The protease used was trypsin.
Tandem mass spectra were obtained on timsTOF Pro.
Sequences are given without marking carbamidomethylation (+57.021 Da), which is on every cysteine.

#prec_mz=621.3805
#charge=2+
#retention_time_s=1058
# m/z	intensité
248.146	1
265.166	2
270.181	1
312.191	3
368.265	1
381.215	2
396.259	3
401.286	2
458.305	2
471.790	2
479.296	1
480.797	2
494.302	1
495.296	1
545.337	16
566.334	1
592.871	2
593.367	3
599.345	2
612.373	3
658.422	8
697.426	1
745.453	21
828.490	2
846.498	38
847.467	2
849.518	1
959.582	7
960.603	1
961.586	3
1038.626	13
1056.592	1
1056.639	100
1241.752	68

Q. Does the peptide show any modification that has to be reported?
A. The answer is no.

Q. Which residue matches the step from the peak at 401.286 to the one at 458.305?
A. Between the peaks lies a gap of 57.019, matching glycine (G), for which the residue mass is 57.021.

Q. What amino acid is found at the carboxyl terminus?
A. That is arginine (R).

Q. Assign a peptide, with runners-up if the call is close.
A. GKPLTSLSGILR
ID confidence: 99%

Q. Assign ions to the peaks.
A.
  265.166 b3-H2O
  312.191 internal PLT
  368.265 a4
  396.259 b4
  401.286 y3
  458.305 y4
  479.296 b5-H2O
  545.337 y5
  566.334 b6-H2O
  592.871 y11²⁺
  612.373 prec-H2O²⁺
  658.422 y6
  697.426 b7
  745.453 y7
  828.490 y8-H2O
  846.498 y8
  959.582 y9
  1038.626 y10-H2O
  1056.639 y10
  1241.752 prec

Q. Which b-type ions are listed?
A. b4 and b7.